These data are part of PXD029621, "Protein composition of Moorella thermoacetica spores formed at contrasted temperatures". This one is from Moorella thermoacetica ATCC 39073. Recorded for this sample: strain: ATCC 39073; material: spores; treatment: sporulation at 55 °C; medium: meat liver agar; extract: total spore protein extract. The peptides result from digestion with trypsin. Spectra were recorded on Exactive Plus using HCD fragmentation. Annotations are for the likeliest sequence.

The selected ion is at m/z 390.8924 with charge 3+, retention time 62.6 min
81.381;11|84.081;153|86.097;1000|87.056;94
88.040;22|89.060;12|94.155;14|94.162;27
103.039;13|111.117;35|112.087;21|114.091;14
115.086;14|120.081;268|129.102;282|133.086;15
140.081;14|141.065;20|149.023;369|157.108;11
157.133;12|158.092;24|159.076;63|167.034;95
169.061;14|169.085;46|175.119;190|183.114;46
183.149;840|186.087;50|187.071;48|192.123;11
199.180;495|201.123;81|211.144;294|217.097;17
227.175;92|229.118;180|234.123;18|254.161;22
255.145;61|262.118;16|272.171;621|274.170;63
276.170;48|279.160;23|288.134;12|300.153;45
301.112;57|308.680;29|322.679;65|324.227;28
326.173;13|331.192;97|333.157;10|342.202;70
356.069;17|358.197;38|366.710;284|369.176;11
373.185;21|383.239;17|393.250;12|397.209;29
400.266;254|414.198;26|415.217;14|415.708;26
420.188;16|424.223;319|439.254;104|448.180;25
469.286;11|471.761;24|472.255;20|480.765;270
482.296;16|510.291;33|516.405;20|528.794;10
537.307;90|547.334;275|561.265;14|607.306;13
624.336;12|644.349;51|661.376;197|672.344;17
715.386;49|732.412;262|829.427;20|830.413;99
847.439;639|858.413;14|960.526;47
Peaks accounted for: [(175.119, "y1"), (272.171, "y2"), (400.266, "y3"), (547.334, "y4"), (274.170, "y4(2+)"), (661.376, "y5"), (331.192, "y5(2+)"), (732.412, "y6"), (366.710, "y6(2+)"), (847.439, "y7"), (424.223, "y7(2+)"), (960.526, "y8"), (480.765, "y8(2+)"), (537.307, "y9(2+)"), (211.144, "b2"), (324.227, "b3"), (439.254, "b4"), (510.291, "b5"), (624.336, "b6"), (157.108, "y1-H2O"), (158.092, "y1-NH3"), (254.161, "y2-H2O"), (255.145, "y2-NH3"), (383.239, "y3-NH3"), (192.123, "y3-NH3(2+)"), (644.349, "y5-NH3"), (322.679, "y5-NH3(2+)"), (715.386, "y6-NH3"), (358.197, "y6-NH3(2+)"), (829.427, "y7-H2O"), (830.413, "y7-NH3"), (415.217, "y7-H2O(2+)"), (415.708, "y7-NH3(2+)"), (471.761, "y8-H2O(2+)"), (472.255, "y8-NH3(2+)"), (528.794, "y9-NH3(2+)"), (607.306, "b6-NH3"), (183.149, "a2"), (482.296, "a5"), (159.076, "internal-DA-CO"), (186.087, "internal-AN"), (187.071, "internal-DA"), (199.180, "internal-LI-CO"), (201.123, "internal-ID-CO"), (227.175, "internal-LI"), (229.118, "internal-ID"), (234.123, "internal-NF-CO"), (262.118, "internal-NF"), (276.170, "internal-FK"), (300.153, "internal-IDA"), (301.112, "internal-DAN"), (333.157, "internal-ANF"), (342.202, "internal-LID"), (414.198, "internal-IDAN"), (448.180, "internal-DANF"), (84.081, "immonium K-NH3"), (86.097, "immonium L/I"), (87.056, "immonium N"), (88.040, "immonium D"), (112.087, "immonium R-NH3"), (120.081, "immonium F")]
Top hit: PLIDANFKPR [0.50]; else PIIDANFKPR [0.50]
Precursor neutral mass: 1169.655 Da